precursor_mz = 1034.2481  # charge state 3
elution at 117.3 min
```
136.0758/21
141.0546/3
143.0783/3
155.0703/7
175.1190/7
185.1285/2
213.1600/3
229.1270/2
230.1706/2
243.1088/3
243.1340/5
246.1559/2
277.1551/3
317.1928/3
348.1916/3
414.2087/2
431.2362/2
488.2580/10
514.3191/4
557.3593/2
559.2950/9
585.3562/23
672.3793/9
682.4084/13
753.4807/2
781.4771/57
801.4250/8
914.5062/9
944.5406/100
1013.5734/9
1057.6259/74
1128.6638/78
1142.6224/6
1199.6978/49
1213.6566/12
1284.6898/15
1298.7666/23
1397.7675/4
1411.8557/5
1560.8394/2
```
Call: (tmt)-VGAGAPVYLAAVLEYLAAEVLELAGNAAR
Match confidence: 0.99
PTMs: a TMT 6/10/11-plex tag on the N-terminus
Elemental formula: C139[13C]4H231N34[15N]O41
Monoisotopic mass: 3099.7171 Da
Error: +1.7 ppm
Explained intensity: 98%
Backbone bonds with an ion: 25 of 28
Neutral mass: 3099.722 Da
Order not fixed by the main ion series: V1-G4
What each peak is: b8 at 944.5406, b10 at 1128.6638, b9 at 1057.6259, b7 at 781.4771, b11 at 1199.6978, b5 at 585.3562, b12 at 1298.7666, Imm-Y at 136.0758, y13 at 1284.6898, b6 at 682.4084, y12 at 1213.6566, y5 at 488.2580, y10 at 1013.5734, y7 at 672.3793, y9 at 914.5062, y6 at 559.2950, y8 at 801.4250, y1 at 175.1190, y11 at 1142.6224, b13 at 1411.8557, int. LE at 243.1340, y14 at 1397.7675, b4 at 514.3191, int. AGN at 243.1088, y3 at 317.1928, int. YL at 277.1551, int. VL at 213.1600, int. YLA at 348.1916, y2 at 246.1559, a5 at 557.3593, y2-NH3 at 229.1270, y15 at 1560.8394, int. LA at 185.1285, a7 at 753.4807, y4 at 431.2362, y4-NH3 at 414.2087, tag ion at 230.1706

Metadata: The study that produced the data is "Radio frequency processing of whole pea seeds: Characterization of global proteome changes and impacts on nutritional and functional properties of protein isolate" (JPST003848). Sample source (organism): Lathyrus oleraceus subsp. oleraceus. The sample: material: seed protein isolate. Proteins were digested with trypsin. Instrument = Q Exactive.